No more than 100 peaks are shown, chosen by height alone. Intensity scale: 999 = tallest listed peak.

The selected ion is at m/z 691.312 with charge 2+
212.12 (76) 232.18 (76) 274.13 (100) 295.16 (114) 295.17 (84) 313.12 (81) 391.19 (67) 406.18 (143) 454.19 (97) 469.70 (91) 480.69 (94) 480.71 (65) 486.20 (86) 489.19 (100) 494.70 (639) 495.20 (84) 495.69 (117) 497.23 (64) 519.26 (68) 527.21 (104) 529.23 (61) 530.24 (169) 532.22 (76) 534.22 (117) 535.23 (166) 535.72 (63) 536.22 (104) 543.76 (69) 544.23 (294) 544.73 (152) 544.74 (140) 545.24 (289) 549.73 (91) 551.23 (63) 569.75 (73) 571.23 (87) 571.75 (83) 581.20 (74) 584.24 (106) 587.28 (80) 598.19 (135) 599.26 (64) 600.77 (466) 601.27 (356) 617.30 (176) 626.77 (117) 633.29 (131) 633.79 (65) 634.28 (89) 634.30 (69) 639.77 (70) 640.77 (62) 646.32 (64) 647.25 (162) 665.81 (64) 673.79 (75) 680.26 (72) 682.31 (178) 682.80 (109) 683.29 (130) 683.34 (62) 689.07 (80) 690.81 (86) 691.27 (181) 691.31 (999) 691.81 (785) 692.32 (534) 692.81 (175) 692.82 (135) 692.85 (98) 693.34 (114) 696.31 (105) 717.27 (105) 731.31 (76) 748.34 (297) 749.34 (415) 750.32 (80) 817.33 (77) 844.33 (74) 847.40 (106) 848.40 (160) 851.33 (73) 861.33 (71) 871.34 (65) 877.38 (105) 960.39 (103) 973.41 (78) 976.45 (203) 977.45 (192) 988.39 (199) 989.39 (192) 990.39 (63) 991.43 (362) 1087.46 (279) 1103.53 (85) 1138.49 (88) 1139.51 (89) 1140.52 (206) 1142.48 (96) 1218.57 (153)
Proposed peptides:
1) DKFNEC[Carbamidomethyl]GHVLY	near certain
Modified residues: carbamidomethylation on C6 | Calculated monoisotopic mass: 1380.6132 Da | Species: Homo sapiens | Measured neutral mass: 1380.609 Da | Termini: one end was not made by the enzyme | Stretches of unproven order: D1-K2, C6-G7
Peak labels: 295.17 y2 | 748.34 y6 | 877.38 y7 | 991.43 y8 | 1138.49 y9 | 569.75 y9^2 | 391.19 b3 | 634.28 b5 | 851.33 b7 | 988.39 b8 | 494.70 b8^2 | 1087.46 b9 | 544.23 b9^2 | 600.77 b10^2 | 973.41 y8-H2O | 535.23 b9-H2O^2 | 960.39 a8 | 682.31 p-H2O^2 | 682.80 p-NH3^2 | 691.31 p^2 | 454.19 internal C[Carbamidomethyl]GHV | 519.26 internal KFNE | 495.20 b8^2 isotope | 544.73 b9^2 isotope | 601.27 b10^2 isotope | 691.81 p^2 isotope | 692.32 p^2 2nd isotope | 692.82 p^2 3rd isotope | 989.39 b8 isotope | 990.39 b8 2nd isotope

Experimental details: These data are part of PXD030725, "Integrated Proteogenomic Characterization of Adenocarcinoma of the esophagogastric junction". This one is from Homo sapiens. Experimental condition: material: esophagogastric junction tissue. Proteins were digested with trypsin. MS used: autoflex.